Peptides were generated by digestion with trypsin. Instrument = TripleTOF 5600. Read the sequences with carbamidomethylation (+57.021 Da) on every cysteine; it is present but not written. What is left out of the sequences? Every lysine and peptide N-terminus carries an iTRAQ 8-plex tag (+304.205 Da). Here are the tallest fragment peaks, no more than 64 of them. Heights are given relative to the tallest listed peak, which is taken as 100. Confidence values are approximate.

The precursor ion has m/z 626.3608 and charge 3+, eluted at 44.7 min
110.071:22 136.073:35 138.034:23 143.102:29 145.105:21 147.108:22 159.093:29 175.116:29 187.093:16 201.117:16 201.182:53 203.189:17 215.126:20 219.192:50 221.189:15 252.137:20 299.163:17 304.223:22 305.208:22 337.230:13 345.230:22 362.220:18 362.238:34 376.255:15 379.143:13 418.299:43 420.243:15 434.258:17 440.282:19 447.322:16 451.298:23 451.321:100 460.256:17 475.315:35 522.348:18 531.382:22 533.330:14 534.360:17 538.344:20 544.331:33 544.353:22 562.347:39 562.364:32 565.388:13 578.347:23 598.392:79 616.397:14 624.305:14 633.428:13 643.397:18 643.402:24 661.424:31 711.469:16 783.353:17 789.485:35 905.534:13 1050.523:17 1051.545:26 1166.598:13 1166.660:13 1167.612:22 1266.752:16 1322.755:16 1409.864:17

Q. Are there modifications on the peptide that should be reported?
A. None to report.

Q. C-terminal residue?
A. Lysine, i.e. K.

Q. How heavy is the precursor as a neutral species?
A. By the relation M = (m/z − 1.00728) × 3, M is 1876.061 Da.

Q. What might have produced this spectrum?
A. GLSVQFDDLFK
Estimated confidence: confident
Other candidates: nothing close

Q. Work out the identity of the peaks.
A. 362.238 (b1+); 447.322 (a2+); 451.321 (y1+); 475.315 (b2+); 534.360 (a3+); 544.331 (b3-H2O+); 562.347 (b3+); 598.392 (y2+); 633.428 (a4+); 643.402 (b4-H2O+); 661.424 (b4+); 711.469 (y3+); 789.485 (b5+); 1166.598 (b8+)